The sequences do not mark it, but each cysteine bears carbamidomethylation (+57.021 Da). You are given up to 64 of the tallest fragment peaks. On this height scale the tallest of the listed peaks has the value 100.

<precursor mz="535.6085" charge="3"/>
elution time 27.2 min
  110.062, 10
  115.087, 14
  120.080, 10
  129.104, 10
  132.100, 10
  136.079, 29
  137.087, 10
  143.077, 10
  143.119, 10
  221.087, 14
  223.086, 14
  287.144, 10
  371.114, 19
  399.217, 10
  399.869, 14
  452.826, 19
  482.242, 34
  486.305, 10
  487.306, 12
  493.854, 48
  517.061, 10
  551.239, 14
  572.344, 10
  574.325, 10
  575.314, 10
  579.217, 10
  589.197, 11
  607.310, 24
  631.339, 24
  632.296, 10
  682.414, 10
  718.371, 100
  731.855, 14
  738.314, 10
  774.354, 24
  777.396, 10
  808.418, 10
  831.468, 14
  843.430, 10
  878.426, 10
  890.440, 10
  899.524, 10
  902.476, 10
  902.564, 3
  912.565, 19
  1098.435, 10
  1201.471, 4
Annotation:
574.33,y5
631.34,y6
718.37,y7
831.47,y8
774.35,b8
115.09,a2
120.08,F immonium
Shortlist:
* AAPGFMQALSGAQDIK: 90%
Modifications: none
Elemental formula: C70H113N19O22S
Calculated mass: 1603.8028 Da
Precursor mass error: +0.5 ppm
Bonds covered: 4 of 15
Order not shown by the fragments: A1-A8, A12-K16

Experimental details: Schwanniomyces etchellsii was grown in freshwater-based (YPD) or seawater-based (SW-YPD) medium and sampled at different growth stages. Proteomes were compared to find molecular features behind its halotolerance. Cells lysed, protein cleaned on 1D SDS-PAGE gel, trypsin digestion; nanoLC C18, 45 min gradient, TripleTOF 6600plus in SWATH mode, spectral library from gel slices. Sample details: organism: Schwanniomyces etchellsii; strain: CECT 11406; material: yeast cells. The protein sample was treated with trypsin for digestion. What were the spectra measured on? TripleTOF 6600+.